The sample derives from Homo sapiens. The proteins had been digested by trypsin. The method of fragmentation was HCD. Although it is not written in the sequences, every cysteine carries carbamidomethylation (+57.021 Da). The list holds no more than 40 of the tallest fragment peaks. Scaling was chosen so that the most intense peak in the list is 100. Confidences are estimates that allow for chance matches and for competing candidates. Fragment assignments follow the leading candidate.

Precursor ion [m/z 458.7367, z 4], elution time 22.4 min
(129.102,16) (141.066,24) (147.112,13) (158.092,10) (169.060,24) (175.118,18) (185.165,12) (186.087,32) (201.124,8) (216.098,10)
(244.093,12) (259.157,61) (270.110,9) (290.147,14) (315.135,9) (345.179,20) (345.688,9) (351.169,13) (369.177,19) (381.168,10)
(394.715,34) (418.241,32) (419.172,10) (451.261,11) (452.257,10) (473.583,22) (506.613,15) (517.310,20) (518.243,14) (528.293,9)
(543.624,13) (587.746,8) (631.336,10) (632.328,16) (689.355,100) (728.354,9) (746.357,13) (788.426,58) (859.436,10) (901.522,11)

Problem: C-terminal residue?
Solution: Arginine (R).

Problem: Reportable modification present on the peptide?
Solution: Yes. Present: oxidation on M7.

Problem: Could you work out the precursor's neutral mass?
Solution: Multiplying (m/z − 1.00728) by 4 gives a neutral mass of 1830.918 Da.

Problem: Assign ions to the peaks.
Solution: 175.118 = y1 +R, 290.147 = y2 +D, 418.241 = y3 +K, 517.310 = y4 +V, 259.157 = y4++, 632.328 = y5 +D, 689.355 = y6 +G, 345.179 = y6++, 788.426 = y7 +V, 394.715 = y7++, 901.522 = y8 +L, 451.261 = y8++, 473.583 = y12+++, 506.613 = y13+++ +V, 186.087 = b2 +AN, 315.135 = b3 +E, 169.060 = b2-NH3, 158.092 = a2, 216.098 = internal-NE-CO, 244.093 = internal-NE, 419.172 = internal-DRM(+15.99), 518.243 = internal-VDRM(+15.99)

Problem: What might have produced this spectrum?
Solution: {"ANEVDRM(+15.99)VLVGDVKDR": "99%"}

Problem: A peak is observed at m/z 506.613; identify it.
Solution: The peak at m/z 506.613 is assigned to y13+++, which represents the last 13 residues (VDRMVLVGDVKDR), charge 3+.

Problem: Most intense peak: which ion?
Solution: Peak at m/z 689.355, assigned y6: the last 6 residues (GDVKDR), charge 1+.

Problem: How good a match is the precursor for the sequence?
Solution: The deviation from the calculated m/z of 458.7387 is -4.4 ppm.